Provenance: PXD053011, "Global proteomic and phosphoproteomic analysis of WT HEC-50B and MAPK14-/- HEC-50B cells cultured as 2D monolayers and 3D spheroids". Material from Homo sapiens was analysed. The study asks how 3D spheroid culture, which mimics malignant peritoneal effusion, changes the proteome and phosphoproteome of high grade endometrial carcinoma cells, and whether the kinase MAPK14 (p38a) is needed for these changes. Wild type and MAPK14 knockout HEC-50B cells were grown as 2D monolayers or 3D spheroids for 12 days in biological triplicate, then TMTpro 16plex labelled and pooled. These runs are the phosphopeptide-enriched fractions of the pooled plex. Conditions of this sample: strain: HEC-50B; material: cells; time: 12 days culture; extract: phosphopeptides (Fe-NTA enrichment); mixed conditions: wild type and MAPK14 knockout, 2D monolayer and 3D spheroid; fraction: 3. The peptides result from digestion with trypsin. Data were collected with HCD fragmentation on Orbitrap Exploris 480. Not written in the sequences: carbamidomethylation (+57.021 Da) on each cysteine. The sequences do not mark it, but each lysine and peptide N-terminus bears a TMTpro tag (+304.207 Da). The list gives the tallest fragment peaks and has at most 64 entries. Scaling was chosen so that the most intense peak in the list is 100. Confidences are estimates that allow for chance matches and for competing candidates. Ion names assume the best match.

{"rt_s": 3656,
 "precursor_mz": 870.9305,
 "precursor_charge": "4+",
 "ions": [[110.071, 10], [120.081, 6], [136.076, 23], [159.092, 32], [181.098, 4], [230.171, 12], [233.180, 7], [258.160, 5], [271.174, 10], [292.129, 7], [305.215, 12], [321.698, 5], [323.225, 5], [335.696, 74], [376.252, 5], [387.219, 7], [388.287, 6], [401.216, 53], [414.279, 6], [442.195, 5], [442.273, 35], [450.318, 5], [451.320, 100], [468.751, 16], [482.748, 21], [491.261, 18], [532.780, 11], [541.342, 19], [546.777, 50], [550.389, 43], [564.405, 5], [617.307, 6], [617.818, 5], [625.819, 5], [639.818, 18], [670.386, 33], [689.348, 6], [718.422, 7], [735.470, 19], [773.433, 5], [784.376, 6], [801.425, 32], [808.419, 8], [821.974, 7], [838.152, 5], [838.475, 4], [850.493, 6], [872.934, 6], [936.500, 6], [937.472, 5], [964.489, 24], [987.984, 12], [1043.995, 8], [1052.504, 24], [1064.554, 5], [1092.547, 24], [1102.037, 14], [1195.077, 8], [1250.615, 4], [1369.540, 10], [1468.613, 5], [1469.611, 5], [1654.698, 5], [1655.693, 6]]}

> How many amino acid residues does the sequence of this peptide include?
Length: 23 residues.

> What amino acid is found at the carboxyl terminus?
Lysine [K].

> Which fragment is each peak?
| m/z | ion |
|---|---|
| 451.320 | y1 |
| 550.389 | y2 |
| 735.470 | y4 |
| 850.493 | y5 |
| 808.419 | y11²⁺ |
| 872.934 | y12²⁺ |
| 987.984 | y14²⁺ |
| 1052.504 | y15²⁺ |
| 1102.037 | y16²⁺ |
| 1195.077 | y17²⁺ |
| 442.273 | b1 |
| 541.342 | b2 |
| 271.174 | b2²⁺ |
| 670.386 | b3 |
| 335.696 | b3²⁺ |
| 801.425 | b4 |
| 401.216 | b4²⁺ |
| 964.489 | b5 |
| 482.748 | b5²⁺ |
| 1092.547 | b6 |
| 546.777 | b6²⁺ |
| 639.818 | b7²⁺ |
| 689.348 | b8²⁺ |
| 1043.995 | y15-NH3²⁺ |
| 414.279 | a1 |
| 773.433 | a4 |
| 1064.554 | a6 |
| 292.129 | internal YQ |
| 110.071 | H immonium |
| 136.076 | Y immonium |
| 159.092 | W immonium |
| 305.215 | whole tag |

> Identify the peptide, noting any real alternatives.
HVEMYQWVETEESREYTEDGQVK
Confidence: secure, 99%
Competing matches: none